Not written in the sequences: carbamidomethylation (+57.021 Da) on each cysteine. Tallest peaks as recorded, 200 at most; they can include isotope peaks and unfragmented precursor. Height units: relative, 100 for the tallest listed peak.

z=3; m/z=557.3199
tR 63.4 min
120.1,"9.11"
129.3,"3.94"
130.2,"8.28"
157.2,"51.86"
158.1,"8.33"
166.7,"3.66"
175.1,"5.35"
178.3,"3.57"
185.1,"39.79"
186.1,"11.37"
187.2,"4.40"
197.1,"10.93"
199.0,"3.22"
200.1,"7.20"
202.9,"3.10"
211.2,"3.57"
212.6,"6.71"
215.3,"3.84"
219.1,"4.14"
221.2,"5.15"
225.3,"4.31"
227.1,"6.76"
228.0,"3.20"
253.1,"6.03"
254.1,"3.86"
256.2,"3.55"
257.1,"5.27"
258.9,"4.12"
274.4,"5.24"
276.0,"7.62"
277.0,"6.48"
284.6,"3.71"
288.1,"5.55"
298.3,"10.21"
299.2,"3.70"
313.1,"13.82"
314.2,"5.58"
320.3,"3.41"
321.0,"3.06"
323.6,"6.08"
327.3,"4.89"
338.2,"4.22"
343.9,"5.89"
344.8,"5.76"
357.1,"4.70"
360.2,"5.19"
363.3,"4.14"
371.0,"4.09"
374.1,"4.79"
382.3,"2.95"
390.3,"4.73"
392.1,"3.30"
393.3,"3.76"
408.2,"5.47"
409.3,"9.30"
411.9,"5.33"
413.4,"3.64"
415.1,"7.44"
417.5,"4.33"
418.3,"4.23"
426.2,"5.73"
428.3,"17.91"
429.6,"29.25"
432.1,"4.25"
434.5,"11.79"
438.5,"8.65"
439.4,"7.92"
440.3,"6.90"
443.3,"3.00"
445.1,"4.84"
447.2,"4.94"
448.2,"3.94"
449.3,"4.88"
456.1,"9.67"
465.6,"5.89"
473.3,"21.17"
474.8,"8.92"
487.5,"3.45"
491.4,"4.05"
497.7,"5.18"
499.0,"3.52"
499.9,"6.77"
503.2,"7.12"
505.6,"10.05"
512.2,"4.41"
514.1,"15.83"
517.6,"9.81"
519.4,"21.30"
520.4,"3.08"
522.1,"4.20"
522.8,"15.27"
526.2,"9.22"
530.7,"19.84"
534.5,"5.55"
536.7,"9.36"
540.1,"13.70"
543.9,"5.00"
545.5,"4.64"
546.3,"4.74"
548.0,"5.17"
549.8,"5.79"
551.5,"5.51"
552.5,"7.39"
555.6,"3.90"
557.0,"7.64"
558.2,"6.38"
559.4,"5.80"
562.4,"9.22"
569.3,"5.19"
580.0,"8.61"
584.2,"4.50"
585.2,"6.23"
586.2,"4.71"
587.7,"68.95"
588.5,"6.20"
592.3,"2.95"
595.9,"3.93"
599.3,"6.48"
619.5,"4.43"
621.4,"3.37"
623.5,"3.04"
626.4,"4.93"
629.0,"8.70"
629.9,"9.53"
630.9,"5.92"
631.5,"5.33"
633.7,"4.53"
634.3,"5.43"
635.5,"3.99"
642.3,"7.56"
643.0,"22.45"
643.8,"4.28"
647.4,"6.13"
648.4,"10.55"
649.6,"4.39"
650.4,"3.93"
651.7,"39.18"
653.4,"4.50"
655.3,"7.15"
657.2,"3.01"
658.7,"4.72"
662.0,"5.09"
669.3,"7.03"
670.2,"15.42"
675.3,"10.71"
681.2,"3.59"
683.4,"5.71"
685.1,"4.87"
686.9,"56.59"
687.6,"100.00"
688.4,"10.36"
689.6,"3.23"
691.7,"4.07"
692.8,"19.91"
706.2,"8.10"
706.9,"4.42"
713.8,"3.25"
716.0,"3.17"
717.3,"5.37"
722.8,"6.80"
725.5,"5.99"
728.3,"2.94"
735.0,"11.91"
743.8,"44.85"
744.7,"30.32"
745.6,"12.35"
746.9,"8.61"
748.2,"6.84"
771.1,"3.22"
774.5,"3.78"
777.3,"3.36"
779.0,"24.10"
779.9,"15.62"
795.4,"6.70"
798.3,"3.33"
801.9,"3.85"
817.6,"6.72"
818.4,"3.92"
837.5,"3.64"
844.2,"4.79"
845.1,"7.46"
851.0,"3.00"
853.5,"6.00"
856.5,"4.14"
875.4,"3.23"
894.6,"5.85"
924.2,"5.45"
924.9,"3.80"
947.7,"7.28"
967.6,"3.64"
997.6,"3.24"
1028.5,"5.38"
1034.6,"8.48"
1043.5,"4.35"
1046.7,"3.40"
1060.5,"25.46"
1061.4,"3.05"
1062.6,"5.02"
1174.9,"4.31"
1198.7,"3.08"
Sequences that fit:
1. LAIAQINEMGGVLGRK (very high, 99%)
Modifications: none | Elemental formula: C72H128N22O21S | Calculated mass: 1668.9345 Da | Matched intensity: 26% | Cleavages seen: 9 of 15 | Residues whose order the peaks leave open: N7-E8, M9-V12, G14-K16
Peak assignments:
ion	m/z
y3	360.2
y4	473.3
y8²⁺	409.3
y10	1060.5
y10²⁺	530.7
y11²⁺	587.7
y12²⁺	651.7
y13²⁺	686.9
y14²⁺	743.8
y15²⁺	779.0
b2	185.1
b3	298.3
b8	853.5
y1-NH3	130.2
b14-H2O²⁺	675.3
a2	157.2
y10 M+1	1061.4

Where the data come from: In terms of species, the sample is from Methylorubrum extorquens PA1. Sample details: strain: PA1; material: bacterial cells; setting: in planta (Arabidopsis thaliana phyllosphere). The proteins had been digested by trypsin. Fragment spectra were generated by HCD and measured on Orbitrap Fusion. Low-resolution MS/MS; allow 0.5 m/z on fragment masses.